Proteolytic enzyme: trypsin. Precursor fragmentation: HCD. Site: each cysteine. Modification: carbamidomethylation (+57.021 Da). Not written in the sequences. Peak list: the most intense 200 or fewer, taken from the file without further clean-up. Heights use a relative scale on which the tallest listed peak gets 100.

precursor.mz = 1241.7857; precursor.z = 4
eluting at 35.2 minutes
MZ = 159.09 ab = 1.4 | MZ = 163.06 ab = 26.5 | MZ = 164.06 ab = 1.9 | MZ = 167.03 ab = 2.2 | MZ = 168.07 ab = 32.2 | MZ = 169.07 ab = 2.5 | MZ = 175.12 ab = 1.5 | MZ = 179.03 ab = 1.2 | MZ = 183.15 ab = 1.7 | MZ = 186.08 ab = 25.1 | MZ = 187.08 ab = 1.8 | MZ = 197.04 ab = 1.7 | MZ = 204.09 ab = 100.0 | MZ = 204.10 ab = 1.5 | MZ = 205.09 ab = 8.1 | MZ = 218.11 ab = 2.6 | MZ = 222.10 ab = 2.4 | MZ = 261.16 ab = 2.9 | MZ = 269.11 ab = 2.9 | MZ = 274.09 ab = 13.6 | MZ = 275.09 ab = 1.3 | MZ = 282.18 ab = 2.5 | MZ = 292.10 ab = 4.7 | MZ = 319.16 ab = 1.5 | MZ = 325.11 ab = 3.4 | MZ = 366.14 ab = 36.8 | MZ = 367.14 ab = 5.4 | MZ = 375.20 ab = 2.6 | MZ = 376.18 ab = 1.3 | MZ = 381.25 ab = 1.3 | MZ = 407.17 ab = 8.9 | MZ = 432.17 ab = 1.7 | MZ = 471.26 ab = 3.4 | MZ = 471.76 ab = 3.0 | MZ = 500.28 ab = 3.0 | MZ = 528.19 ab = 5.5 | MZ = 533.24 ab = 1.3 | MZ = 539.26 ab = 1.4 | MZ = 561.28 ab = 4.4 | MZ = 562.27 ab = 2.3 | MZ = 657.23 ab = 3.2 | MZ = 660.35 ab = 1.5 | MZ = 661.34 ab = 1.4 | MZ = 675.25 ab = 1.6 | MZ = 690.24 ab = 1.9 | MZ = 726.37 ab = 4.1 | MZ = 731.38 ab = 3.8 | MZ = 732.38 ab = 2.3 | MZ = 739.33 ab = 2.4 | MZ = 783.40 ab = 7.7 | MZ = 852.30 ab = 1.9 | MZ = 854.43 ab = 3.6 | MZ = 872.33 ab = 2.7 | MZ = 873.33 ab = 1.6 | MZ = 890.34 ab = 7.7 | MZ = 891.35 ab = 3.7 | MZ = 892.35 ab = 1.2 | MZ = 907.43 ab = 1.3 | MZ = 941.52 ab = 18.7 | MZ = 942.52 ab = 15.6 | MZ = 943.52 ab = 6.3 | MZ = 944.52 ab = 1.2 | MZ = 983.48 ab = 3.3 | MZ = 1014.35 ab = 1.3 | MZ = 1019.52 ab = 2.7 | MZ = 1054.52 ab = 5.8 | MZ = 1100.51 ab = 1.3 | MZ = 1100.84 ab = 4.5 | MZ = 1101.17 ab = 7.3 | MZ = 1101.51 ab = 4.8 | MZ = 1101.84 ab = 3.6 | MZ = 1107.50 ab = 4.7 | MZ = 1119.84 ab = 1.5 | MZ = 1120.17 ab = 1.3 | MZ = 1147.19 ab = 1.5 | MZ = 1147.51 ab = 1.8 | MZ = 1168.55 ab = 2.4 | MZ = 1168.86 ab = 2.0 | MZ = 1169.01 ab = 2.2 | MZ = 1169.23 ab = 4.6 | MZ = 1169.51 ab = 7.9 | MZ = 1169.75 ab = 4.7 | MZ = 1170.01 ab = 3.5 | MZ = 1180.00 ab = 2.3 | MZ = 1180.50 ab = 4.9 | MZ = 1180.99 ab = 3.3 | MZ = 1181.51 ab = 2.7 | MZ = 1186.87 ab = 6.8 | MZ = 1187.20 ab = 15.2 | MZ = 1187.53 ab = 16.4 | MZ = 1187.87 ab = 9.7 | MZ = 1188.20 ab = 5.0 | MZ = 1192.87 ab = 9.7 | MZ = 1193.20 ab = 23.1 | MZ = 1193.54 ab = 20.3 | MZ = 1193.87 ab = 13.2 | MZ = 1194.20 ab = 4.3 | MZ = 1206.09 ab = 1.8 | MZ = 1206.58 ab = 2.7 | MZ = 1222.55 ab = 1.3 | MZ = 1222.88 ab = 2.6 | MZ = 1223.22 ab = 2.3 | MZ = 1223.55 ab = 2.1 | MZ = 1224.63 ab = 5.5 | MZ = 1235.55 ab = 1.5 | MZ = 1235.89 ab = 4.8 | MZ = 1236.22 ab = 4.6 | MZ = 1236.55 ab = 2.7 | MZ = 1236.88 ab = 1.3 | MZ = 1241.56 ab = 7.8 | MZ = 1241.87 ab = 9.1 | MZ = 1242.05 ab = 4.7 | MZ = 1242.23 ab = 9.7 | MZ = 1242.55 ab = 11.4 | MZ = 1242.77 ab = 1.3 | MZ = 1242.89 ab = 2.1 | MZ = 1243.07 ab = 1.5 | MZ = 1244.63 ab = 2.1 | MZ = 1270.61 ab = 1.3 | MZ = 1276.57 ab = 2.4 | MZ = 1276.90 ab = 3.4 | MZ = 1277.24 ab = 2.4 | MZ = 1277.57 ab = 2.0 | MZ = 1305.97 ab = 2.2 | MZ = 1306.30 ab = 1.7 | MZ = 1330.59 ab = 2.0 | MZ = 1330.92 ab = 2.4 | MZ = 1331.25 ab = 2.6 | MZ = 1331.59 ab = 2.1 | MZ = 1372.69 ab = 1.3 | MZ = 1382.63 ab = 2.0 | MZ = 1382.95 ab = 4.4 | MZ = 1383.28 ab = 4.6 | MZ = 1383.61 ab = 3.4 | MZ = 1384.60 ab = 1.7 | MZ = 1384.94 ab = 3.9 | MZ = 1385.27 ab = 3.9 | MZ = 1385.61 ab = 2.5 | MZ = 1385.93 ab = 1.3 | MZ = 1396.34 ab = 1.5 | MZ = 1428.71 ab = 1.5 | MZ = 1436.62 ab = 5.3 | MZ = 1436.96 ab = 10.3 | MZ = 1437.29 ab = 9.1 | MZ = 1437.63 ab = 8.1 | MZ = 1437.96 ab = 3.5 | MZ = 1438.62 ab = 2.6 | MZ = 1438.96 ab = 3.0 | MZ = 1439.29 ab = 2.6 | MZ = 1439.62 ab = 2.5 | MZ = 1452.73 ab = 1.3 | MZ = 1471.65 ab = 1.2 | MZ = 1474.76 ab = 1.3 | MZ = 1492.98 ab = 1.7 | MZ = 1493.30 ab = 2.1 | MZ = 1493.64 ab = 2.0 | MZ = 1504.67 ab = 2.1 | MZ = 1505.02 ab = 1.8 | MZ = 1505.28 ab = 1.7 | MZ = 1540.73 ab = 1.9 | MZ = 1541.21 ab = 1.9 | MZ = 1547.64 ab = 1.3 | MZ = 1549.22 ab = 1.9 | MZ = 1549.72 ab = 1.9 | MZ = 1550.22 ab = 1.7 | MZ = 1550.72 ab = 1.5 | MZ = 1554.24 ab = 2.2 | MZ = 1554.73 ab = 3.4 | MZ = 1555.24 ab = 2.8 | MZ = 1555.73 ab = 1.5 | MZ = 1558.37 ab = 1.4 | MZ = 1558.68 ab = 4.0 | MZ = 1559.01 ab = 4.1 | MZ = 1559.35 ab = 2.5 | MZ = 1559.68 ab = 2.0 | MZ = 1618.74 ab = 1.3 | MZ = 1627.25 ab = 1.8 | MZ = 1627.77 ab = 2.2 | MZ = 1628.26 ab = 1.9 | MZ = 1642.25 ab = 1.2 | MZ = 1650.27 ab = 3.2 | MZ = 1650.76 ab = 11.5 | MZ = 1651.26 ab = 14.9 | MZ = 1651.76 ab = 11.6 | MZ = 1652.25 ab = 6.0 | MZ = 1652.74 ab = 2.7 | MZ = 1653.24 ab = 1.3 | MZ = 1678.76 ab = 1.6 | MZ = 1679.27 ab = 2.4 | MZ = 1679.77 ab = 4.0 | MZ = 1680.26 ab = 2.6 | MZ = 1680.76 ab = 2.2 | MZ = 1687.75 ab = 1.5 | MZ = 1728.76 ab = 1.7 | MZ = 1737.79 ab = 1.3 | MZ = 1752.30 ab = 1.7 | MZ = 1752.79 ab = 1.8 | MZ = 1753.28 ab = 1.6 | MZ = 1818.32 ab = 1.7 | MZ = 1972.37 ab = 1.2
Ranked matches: not identified
Measured neutral mass: 4963.114 Da